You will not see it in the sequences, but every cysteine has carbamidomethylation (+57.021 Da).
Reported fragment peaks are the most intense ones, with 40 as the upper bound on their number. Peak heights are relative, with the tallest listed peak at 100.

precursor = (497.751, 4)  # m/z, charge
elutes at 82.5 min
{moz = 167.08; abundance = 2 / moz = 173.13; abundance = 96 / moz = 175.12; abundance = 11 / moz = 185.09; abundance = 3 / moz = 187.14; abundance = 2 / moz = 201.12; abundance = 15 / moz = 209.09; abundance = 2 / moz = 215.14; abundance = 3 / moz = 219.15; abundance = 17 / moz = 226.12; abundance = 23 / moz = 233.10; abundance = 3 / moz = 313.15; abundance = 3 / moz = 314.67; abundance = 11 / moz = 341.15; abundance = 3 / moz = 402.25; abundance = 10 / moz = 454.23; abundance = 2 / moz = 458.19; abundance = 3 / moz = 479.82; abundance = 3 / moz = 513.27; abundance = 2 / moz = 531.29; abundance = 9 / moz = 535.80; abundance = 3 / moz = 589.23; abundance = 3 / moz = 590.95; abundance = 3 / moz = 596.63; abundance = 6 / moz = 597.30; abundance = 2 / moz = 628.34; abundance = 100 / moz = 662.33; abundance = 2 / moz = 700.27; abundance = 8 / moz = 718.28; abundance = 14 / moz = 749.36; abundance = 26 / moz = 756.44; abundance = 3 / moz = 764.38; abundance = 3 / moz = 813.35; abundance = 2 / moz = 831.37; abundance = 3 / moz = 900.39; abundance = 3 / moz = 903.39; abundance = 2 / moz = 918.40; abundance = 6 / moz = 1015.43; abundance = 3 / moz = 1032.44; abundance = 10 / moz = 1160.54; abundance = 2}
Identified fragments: a2 = 173.13; y1 = 175.12; b2 = 201.12; y5++ = 314.67; internal-PEN = 341.15; y3 = 402.25; internal-PENI = 454.23; y4-H2O = 513.27; y4 = 531.29; y9++ = 535.80; y15+++ = 596.63; y5 = 628.34; y6 = 756.44; b8-H2O = 900.39; b8 = 918.40
Call: SIEMGREDLSNKPENIR
Assignment confidence: 99%
Close rivals: none
Mods: none
Intensity explained: 66%
Bonds covered: 7 of 16
Stretches of unproven order: S1-I2, E3-D8, L9-N11, N15-I16

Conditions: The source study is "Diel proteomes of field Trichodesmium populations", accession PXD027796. Field populations of the nitrogen-fixing cyanobacterium Trichodesmium were sampled over a diel cycle in the subtropical Atlantic to follow day-night oscillations of the proteome. Colonies were collected in biological triplicate at several time points, and the study asks how photosynthesis and nitrogen fixation can occur together during the day. Hand-picked colonies rinsed in filtered seawater, collected on 0.2 µm filters and flash frozen; SDS protein extraction, tube-gel trypsin digestion; 4 h C18 nanoLC gradient on a Q Exactive HF, MS1 m/z 380-1280, data-dependent acquisition. Recorded for this sample: organism: Trichodesmium; material: colonies of mixed morphology; setting: open ocean surface, subtropical Atlantic; extract: SDS protein extract, tryptic digest. The peptides result from digestion with trypsin. Which instrument? Q Exactive HF.